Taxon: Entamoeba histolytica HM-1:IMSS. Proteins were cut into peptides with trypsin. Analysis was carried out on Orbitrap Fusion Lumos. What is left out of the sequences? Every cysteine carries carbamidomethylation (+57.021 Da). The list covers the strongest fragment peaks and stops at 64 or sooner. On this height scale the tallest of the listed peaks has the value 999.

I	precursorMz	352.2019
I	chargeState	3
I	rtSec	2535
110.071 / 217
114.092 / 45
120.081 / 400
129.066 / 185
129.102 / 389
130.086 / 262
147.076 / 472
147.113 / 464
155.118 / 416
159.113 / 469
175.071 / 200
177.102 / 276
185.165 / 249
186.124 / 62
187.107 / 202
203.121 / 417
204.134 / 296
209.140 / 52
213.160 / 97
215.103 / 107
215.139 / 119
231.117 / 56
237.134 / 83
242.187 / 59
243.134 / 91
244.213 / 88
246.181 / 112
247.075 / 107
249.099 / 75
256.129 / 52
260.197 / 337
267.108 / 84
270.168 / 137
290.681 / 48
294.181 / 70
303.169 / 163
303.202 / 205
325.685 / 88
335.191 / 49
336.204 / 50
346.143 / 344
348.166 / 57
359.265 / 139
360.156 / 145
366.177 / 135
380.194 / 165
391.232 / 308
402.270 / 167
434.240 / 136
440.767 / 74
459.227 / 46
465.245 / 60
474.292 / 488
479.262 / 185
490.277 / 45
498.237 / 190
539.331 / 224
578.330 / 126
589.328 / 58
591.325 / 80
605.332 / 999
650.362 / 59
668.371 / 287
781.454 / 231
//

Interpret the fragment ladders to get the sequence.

The precursor at m/z 352.2019 with charge 3+ has a neutral mass of 1053.584 Da.

y ladder, read from the C-terminal end, beginning with water plus a proton (19.018):
y1 147.113: +128.095 = K
y2 204.134: +57.021 = G
y3 303.202: +99.068 = V
y4 402.270: +99.068 = V
y5 539.331: +137.061 = H
y6 668.371: +129.040 = E
y7 781.454: +113.083 = L/I
Interval from the last y ion to the full peptide (MH+): 273.14 = a gap, not read here

These steps get as far as [273.14]LEHVVGK, leaving the gaps open. Read L as L or I.

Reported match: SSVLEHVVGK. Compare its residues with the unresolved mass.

273.14 Da is SSV, whose residues add up to 273.132.
Whole peptide: calculated 1053.582 Da, measured 1053.584.

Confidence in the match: 99%
Marked peaks:
110.071 → immonium H
129.102 → y1-H2O
130.086 → y1-NH3
147.076 → a2
147.113 → y1
175.071 → b2
186.124 → y2-H2O
187.107 → y2-NH3
204.134 → y2
256.129 → b3-H2O
270.168 → y5 2+
294.181 → y8 3+
303.202 → y3
325.685 → y6-H2O 2+
336.204 → internal HVV
348.166 → internal EHV-H2O
366.177 → internal EHV
380.194 → internal LEH
391.232 → y7 2+
402.270 → y4
440.767 → y8 2+
465.245 → internal EHVV
479.262 → internal VLEH
539.331 → y5
650.362 → y6-H2O
668.371 → y6
781.454 → y7